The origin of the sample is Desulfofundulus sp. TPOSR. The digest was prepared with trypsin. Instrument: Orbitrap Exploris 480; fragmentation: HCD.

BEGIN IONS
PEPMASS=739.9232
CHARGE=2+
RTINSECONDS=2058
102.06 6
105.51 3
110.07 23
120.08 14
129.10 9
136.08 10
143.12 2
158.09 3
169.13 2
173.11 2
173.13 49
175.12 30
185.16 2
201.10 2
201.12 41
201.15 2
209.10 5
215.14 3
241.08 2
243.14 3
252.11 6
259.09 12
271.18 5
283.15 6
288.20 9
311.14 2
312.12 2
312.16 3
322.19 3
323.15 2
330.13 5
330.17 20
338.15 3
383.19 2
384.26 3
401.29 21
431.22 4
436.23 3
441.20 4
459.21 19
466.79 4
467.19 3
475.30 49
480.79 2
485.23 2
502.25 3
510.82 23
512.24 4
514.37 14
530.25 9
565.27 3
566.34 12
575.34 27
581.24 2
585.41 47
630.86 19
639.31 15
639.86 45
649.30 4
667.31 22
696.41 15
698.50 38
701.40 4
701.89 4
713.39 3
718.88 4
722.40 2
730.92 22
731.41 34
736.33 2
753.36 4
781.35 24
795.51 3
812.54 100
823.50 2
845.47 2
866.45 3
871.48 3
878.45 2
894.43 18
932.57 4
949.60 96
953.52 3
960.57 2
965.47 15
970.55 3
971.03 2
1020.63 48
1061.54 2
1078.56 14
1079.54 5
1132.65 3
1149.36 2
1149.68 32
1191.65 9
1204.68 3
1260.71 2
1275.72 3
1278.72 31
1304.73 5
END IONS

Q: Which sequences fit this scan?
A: SLEEAHNIAILLR (0.99)

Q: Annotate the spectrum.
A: 175.12 (y1) | 288.20 (y2) | 401.29 (y3) | 514.37 (y4) | 585.41 (y5) | 698.50 (y6) | 812.54 (y7) | 949.60 (y8) | 475.30 (y8^2) | 1020.63 (y9) | 510.82 (y9^2) | 1149.68 (y10) | 575.34 (y10^2) | 1278.72 (y11) | 639.86 (y11^2) | 696.41 (y12^2) | 201.12 (b2) | 330.17 (b3) | 459.21 (b4) | 530.25 (b5) | 667.31 (b6) | 781.35 (b7) | 894.43 (b8) | 965.47 (b9) | 1078.56 (b10) | 1191.65 (b11) | 1304.73 (b12) | 158.09 (y1-NH3) | 271.18 (y2-NH3) | 384.26 (y3-NH3) | 795.51 (y7-NH3) | 932.57 (y8-NH3) | 466.79 (y8-NH3^2) | 1132.65 (y10-NH3) | 566.34 (y10-H2O^2) | 1260.71 (y11-H2O) | 630.86 (y11-H2O^2) | 312.16 (b3-H2O) | 441.20 (b4-H2O) | 512.24 (b5-H2O) | 649.30 (b6-H2O) | 173.13 (a2) | 431.22 (a4) | 639.31 (a6) | 753.36 (a7) | 730.92 (precursor-H2O^2) | 731.41 (precursor-NH3^2) | 209.10 (internal-AH) | 215.14 (internal-LE-CO) | 241.08 (internal-EE-H2O) | 243.14 (internal-LE) | 252.11 (internal-HN) | 259.09 (internal-EE) | 323.15 (internal-AHN) | 330.13 (internal-EEA) | 338.15 (internal-EAH) | 436.23 (internal-AHNI) | 467.19 (internal-EEAH) | 102.06 (E immonium) | 110.07 (H immonium)